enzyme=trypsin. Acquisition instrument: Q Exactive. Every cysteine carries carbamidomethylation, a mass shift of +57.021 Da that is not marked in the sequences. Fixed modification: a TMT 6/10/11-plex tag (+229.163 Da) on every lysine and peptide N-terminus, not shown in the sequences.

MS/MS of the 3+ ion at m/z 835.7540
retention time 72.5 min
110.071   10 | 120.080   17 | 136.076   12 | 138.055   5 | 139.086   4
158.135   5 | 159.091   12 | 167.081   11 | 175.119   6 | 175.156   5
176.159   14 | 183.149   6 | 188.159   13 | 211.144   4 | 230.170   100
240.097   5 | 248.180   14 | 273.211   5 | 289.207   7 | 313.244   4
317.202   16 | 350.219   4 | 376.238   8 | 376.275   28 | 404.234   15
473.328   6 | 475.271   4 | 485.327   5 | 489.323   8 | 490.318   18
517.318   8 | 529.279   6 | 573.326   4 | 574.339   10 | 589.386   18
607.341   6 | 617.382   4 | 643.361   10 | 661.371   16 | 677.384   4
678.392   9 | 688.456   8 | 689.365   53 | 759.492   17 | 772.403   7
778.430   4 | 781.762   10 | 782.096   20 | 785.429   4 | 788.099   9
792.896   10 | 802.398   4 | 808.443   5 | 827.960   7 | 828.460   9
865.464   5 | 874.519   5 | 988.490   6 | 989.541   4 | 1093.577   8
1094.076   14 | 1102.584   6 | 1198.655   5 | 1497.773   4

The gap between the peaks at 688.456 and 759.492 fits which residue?
Peak-to-peak difference 71.036; matches alanine (A), residue mass 71.037.

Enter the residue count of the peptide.
18 residues in total.

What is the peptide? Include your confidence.
SSLGDM[Oxidation]FS[Phospho]PIRDDAVVNK [0.99]

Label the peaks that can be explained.
376.275  y1
490.318  y2
589.386  y3
688.456  y4
759.492  y5
874.519  y6
989.541  y7
573.326  y8 2+
678.392  y10 2+
317.202  b1
404.234  b2
517.318  b3
574.339  b4
689.365  b5
772.403  b6-CH4SO
289.207  a1
376.238  a2
489.323  a3
661.371  a5
120.080  immonium F
230.170  tag ion

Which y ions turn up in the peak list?
y1, y2, y3, y4, y5, y6, y7, y8 and y10.